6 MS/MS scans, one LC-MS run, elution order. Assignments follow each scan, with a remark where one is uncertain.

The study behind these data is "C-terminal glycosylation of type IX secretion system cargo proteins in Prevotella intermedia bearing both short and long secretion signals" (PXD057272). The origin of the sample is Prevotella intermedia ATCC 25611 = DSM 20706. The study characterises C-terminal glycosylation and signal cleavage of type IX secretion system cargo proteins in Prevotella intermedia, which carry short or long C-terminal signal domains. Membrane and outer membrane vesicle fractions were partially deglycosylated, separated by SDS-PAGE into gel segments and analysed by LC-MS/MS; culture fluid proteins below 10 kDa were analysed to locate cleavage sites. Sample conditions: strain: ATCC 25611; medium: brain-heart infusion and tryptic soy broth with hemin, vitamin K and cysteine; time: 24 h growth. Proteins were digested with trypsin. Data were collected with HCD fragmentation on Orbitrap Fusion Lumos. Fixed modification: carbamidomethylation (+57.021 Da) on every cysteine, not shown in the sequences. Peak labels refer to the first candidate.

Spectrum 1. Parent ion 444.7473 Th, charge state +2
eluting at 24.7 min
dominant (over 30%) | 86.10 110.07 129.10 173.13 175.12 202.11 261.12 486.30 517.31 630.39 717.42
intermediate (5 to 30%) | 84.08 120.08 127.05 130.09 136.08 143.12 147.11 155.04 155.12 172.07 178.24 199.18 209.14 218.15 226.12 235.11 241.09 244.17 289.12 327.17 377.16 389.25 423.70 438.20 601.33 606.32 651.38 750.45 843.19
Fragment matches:
175.12	y1 +R
389.25	y3 +IT
517.31	y4 +Q
630.39	y5 +I
717.42	y6 +S
172.07	b2 +GN
155.04	b2-NH3
241.09	b3-H2O
86.10	L/I immonium
Matches: {"GNSIQITR": 0.90}

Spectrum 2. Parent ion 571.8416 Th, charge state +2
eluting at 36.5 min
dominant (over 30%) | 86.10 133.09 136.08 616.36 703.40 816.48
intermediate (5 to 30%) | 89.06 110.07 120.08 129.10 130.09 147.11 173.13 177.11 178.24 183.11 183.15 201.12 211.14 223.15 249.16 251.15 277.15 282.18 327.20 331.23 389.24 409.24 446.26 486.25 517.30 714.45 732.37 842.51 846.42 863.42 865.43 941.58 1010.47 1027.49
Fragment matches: no assignments
Matches: no reliable match

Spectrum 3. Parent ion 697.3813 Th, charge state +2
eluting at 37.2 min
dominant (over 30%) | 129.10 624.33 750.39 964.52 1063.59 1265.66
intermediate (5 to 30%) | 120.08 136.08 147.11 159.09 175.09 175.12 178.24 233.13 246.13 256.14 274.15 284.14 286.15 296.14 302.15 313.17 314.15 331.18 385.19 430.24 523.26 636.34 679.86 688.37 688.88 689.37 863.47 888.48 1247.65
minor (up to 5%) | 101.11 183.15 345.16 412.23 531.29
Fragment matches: no assignments
Matches: no peptide assigned

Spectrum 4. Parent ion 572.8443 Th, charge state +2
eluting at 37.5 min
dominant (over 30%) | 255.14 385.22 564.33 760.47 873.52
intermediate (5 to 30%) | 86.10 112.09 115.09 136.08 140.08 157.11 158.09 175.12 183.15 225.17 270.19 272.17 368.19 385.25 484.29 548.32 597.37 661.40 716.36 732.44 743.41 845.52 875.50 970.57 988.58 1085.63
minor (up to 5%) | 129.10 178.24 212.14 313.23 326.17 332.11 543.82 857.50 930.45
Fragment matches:
175.12	y1 +R
875.50	y7
988.58	y8 +L
270.19	b2 +RL
857.50	b7
970.57	b8 +L
157.11	y1-H2O
158.09	y1-NH3
564.33	parent-NH3^2
86.10	L/I immonium
112.09	R-NH3 immonium
Matches: {"RLLPETFLR": 0.70}

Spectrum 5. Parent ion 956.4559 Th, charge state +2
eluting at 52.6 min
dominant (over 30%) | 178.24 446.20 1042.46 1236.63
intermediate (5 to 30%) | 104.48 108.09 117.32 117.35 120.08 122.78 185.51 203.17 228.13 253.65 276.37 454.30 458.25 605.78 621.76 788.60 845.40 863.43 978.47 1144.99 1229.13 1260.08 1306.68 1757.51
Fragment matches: no assignments
Matches: not identified

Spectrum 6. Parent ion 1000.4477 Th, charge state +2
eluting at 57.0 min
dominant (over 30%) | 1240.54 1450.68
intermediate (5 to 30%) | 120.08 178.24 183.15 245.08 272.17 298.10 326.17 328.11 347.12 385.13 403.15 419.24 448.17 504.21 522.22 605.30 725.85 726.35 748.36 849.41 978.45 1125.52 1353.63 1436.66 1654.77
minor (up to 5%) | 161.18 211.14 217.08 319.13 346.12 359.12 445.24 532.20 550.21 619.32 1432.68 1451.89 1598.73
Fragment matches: no assignments
Matches: unknown